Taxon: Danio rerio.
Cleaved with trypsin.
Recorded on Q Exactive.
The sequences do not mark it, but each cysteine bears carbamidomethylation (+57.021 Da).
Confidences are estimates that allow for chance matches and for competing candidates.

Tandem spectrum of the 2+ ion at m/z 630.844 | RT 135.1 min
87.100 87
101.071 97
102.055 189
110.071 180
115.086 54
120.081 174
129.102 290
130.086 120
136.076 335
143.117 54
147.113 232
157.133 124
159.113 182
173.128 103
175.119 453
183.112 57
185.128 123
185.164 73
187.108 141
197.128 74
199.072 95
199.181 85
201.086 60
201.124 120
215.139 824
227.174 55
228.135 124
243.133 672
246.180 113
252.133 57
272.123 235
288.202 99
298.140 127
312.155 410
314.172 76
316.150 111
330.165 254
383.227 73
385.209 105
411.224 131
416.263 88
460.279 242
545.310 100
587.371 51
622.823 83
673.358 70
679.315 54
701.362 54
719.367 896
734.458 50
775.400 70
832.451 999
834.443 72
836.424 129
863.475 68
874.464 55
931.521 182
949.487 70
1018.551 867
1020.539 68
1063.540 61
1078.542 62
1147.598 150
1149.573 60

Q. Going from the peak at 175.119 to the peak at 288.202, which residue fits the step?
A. The gap amounts to 113.083; the matching residue is leucine or isoleucine (L/I) at residue mass 113.084.

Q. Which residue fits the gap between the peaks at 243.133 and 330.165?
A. The gap comes to 87.032. The residue that fits is serine (S), residue mass 87.032.

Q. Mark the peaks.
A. 175.119 -> y1, 288.202 -> y2, 416.263 -> y3, 719.367 -> y6, 832.451 -> y7, 931.521 -> y8, 1018.551 -> y9, 1147.598 -> y10, 243.133 -> b2, 330.165 -> b3, 701.362 -> y6-H2O, 312.155 -> b3-H2O, 411.224 -> b4-H2O, 215.139 -> a2, 159.113 -> int SV-CO, 173.128 -> int LS-CO, 183.112 -> int LS-H2O, 187.108 -> int SV, 201.124 -> int LS, 298.140 -> int ESV-H2O, 316.150 -> int ESV, 101.071 -> Imm-Q, 102.055 -> Imm-E

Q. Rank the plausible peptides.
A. IESVLSSEQLR, firm, 99%

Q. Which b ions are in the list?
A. b2 and b3.